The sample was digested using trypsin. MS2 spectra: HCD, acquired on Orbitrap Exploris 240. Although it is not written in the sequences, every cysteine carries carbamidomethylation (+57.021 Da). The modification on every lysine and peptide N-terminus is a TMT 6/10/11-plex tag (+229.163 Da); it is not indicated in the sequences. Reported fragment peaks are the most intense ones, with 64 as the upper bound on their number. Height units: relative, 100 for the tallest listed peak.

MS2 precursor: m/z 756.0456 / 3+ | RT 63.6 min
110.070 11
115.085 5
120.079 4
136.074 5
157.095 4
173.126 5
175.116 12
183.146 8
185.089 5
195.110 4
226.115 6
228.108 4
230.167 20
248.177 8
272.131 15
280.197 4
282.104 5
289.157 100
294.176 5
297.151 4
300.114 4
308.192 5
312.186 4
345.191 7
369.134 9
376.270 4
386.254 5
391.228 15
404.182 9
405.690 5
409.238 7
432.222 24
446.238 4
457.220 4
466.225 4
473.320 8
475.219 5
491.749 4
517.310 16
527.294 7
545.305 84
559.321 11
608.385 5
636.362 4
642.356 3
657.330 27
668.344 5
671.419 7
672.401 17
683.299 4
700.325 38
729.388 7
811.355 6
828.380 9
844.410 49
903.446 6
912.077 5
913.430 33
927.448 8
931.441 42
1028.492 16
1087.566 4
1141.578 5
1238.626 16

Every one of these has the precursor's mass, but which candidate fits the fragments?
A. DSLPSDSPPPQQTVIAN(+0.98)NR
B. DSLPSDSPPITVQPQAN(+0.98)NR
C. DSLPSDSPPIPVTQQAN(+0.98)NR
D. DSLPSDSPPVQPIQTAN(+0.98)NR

B, which is DSLPSDSPPITVQPQAN(+0.98)NR. b and y ions matched in the spectrum: 15 for A, 18 for B, 16 for C and 15 for D.

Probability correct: 99%
Explained peaks: 175.116 -> y1 +R, 289.157 -> y2 +N, 404.182 -> y3 +N(+0.98), 475.219 -> y4 +A, 700.325 -> y6 +PQ, 828.380 -> y7 +Q, 927.448 -> y8 +V, 1141.578 -> y10 +IT, 668.344 -> y12++ +PP, 345.191 -> b1 +D, 432.222 -> b2 +S, 545.305 -> b3 +L, 642.356 -> b4 +P, 729.388 -> b5 +S, 844.410 -> b6 +D, 931.441 -> b7 +S, 1028.492 -> b8 +P, 1238.626 -> b10 +PI, 272.131 -> y2-NH3, 683.299 -> y6-NH3, 811.355 -> y7-NH3, 527.294 -> b3-H2O, 913.430 -> b7-H2O, 517.310 -> a3, 903.446 -> a7, 157.095 -> internal PS-CO, 185.089 -> internal PS, 195.110 -> internal PP, 226.115 -> internal QP, 282.104 -> internal PSD-H2O, 294.176 -> internal PIT-H2O, 297.151 -> internal PQA, 300.114 -> internal PSD, 308.192 -> internal PPI, 312.186 -> internal PIT, 409.238 -> internal PPIT, 636.362 -> internal PPITVQ, 230.167 -> tag ion